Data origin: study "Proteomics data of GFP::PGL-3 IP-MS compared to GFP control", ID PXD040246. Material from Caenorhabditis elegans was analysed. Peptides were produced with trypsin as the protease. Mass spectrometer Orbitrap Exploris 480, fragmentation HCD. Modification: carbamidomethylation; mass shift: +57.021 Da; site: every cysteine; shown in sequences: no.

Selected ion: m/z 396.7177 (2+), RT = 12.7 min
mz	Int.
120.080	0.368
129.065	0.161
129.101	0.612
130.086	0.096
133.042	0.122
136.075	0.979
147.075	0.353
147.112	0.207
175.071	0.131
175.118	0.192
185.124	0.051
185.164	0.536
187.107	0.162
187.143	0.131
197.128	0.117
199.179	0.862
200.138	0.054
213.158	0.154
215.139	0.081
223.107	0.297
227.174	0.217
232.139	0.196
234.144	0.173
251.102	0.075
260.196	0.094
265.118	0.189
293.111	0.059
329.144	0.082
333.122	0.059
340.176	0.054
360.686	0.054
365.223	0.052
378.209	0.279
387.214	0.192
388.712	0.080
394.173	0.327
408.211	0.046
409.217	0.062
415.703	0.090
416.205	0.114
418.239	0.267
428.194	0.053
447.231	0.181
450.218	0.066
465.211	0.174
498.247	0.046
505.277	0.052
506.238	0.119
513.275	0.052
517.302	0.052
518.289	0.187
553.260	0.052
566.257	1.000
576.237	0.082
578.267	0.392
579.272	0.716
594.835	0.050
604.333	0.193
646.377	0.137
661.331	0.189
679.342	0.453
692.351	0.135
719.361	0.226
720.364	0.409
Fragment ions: [(147.112, "y1"), (234.144, "y2"), (394.173, "y3"), (465.211, "y4"), (566.257, "y5"), (679.342, "y6"), (340.176, "y6++"), (227.174, "b2"), (129.101, "y1-H2O"), (130.086, "y1-NH3"), (661.331, "y6-H2O"), (199.179, "a2"), (333.122, "internal TAC"), (133.042, "imm(C(cam))")]
Peptide candidates:
* ILTACSK (confidence 0.99)
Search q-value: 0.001
From protein: CCR4-NOT transcription complex subunit let-711 (let-711, Q20937)
Taxon: Caenorhabditis elegans